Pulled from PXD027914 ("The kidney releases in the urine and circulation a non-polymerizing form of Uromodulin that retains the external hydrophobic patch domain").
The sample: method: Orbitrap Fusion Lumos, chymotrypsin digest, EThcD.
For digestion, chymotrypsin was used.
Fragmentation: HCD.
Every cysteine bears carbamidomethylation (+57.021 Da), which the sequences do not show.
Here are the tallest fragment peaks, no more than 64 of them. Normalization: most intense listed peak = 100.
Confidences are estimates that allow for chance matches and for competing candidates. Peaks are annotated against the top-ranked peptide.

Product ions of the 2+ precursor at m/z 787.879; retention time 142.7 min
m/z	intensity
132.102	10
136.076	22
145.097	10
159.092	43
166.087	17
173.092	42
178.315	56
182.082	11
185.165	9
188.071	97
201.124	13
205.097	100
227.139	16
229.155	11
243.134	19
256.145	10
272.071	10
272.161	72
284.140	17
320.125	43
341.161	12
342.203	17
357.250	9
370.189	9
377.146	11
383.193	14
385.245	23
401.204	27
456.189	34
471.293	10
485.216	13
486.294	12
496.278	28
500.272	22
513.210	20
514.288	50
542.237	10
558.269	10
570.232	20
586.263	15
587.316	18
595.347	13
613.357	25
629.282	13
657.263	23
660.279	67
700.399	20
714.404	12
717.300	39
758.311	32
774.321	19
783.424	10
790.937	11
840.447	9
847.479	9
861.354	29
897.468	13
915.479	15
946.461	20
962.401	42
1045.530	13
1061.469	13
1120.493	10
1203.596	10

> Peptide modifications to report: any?
The answer is no.

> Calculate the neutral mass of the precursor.
Take the m/z, subtract 1.00728, multiply what remains by 2, and you get 1573.743 Da.

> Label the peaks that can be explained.
205.097  y1
320.125  y2
377.146  y3
660.279  y5
717.300  y6
774.321  y7
861.354  y8
962.401  y9
1061.469  y10
173.092  b2
272.161  b3
385.245  b4
514.288  b5
613.357  b6
714.404  b7
915.479  b10
496.278  b5-18
595.347  b6-18
783.424  b8-18
840.447  b9-18
897.468  b10-18
145.097  a2
357.250  a4
486.294  a5
201.124  internal-VT
243.134  internal-IE
256.145  internal-PW-28
284.140  internal-PW
341.161  internal-GPW
342.203  internal-VIE
456.189  internal-PWGD
159.092  immonium W

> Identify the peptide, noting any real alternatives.
TAVIEVTSGGPWGDW (0.99)

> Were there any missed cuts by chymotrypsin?
Missed sites: 1, after W12.